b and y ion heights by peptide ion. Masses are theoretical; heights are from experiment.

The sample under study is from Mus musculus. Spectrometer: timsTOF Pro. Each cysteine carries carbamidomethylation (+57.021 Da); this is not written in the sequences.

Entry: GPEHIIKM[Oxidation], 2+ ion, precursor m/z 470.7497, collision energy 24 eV
534.267 100.0 "b_5", 657.375 79.3 "y_5", 520.316 78.4 "y_4", 421.183 72.9 "b_4", 407.232 58.5 "y_3", 647.351 53.2 "b_6", 786.418 37.8 "y_6", 775.446 9.0 "b_7"

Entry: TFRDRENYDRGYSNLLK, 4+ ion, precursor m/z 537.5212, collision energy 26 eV
338.680 100.0 "b_5²⁺", 944.440 88.7 "b_15²⁺", 887.898 79.2 "b_14²⁺", 405.224 75.5 "b_3", 541.754 74.5 "b_8²⁺", 520.251 67.0 "b_4", 475.775 66.0 "y_8²⁺", 736.362 55.7 "y_12²⁺"
373.281 51.9 "y_3", 599.268 50.9 "b_9²⁺", 614.820 39.6 "y_10²⁺", 677.318 38.7 "b_10²⁺", 794.441 21.7 "y_7", 574.356 8.5 "y_5"

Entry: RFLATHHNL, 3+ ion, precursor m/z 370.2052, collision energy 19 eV
311.159 100.0 "y_5²⁺", 417.261 86.0 "b_3", 488.298 77.5 "b_4", 726.405 75.2 "b_6", 432.235 68.2 "b_7²⁺", 489.257 60.4 "b_8²⁺", 589.346 59.7 "b_5", 304.177 57.4 "b_2"
621.310 48.8 "y_5", 383.204 37.2 "y_3", 692.347 36.4 "y_6", 520.263 25.6 "y_4"

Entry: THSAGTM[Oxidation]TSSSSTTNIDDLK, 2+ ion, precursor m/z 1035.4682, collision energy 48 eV
890.367 100.0 "b_9", 717.378 97.8 "y_6", 490.251 90.2 "y_4", 803.335 79.3 "b_8", 326.146 75.0 "b_3", 375.224 71.7 "y_3", 603.335 63.0 "y_5", 919.473 52.2 "y_8"
454.204 51.1 "b_5", 1006.505 50.0 "y_9", 818.425 47.8 "y_7", 1093.537 44.6 "y_10", 397.183 40.2 "b_4", 977.399 33.7 "b_10", 702.288 25.0 "b_7"

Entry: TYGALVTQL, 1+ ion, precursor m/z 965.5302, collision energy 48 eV
361.208 100.0 "y_3", 644.398 98.9 "y_6", 834.436 91.0 "b_8", 706.377 87.6 "b_7", 864.483 64.1 "y_8", 393.177 62.9 "b_4", 605.329 59.6 "b_6", 701.419 59.6 "y_7"
506.261 52.8 "b_5", 460.277 38.2 "y_4", 573.361 34.8 "y_5"

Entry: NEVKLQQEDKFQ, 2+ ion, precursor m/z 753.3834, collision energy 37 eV
584.340 100.0 "b_5", 537.267 86.9 "y_4", 422.240 80.3 "y_3", 712.399 77.6 "b_6", 922.427 64.5 "y_7", 471.256 59.2 "b_4", 794.368 47.4 "y_6", 840.457 46.0 "b_7"
1035.510 35.5 "y_8", 343.161 11.8 "b_3"

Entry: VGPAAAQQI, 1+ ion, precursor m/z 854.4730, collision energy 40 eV
396.224 100.0 "b_5", 595.320 98.9 "b_7", 467.261 82.8 "b_6", 698.383 78.5 "y_7", 388.219 70.9 "y_3", 723.378 70.9 "b_8", 755.405 44.1 "y_8", 601.330 26.9 "y_6"
530.293 11.8 "y_5"

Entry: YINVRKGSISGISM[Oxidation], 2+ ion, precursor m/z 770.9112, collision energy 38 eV
646.367 100.0 "b_5", 510.223 67.5 "y_5", 918.516 62.3 "b_8", 490.266 54.4 "b_4", 710.339 54.4 "y_7", 1051.556 53.5 "y_10", 831.484 43.0 "b_7", 895.455 38.6 "y_9"
623.307 34.2 "y_6", 366.169 29.8 "y_3", 774.462 29.0 "b_6", 1031.600 23.7 "b_9"

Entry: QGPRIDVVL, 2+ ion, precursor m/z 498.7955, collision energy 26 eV
766.421 100.0 "b_7", 811.504 69.3 "y_7", 552.325 58.1 "b_5", 865.489 47.6 "b_8", 667.352 43.6 "b_6", 439.241 40.3 "b_4"

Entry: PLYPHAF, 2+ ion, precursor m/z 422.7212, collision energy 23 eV
747.382 100.0 "y_6", 471.235 99.1 "y_4", 634.298 93.7 "y_5", 374.182 82.8 "y_3", 374.207 56.1 "b_3", 471.260 34.8 "b_4", 679.356 18.1 "b_6", 608.319 16.3 "b_5"

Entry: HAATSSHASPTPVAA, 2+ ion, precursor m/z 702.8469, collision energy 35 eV
713.383 100.0 "y_8", 642.346 89.5 "y_7", 458.261 77.9 "y_5", 381.188 70.5 "b_4", 692.311 51.6 "b_7", 850.380 51.6 "b_9", 1048.481 51.6 "b_11", 555.252 48.4 "b_6"
1024.506 41.1 "y_11", 947.433 35.8 "b_10", 468.220 34.7 "b_5", 357.213 24.2 "y_4", 763.348 23.2 "b_8", 555.314 20.0 "y_6"

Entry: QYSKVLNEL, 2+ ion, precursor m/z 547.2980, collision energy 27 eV
965.530 100.0 "y_8", 962.494 90.4 "b_8", 719.409 72.4 "b_6", 375.187 69.1 "y_3", 833.452 63.8 "b_7", 587.340 61.7 "y_5", 606.325 57.5 "b_5", 802.467 56.4 "y_7"
488.271 40.4 "y_4", 507.256 30.9 "b_4", 715.435 9.6 "y_6"

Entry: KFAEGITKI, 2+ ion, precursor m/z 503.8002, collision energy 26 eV
747.404 100.0 "b_7", 646.356 95.7 "b_6", 361.245 82.1 "y_3", 878.498 78.6 "y_8", 731.430 52.1 "y_7", 347.208 46.4 "b_3", 660.393 45.7 "y_6", 875.499 42.8 "b_8"
474.329 37.1 "y_4", 476.250 36.4 "b_4", 533.272 35.7 "b_5", 531.350 27.1 "y_5"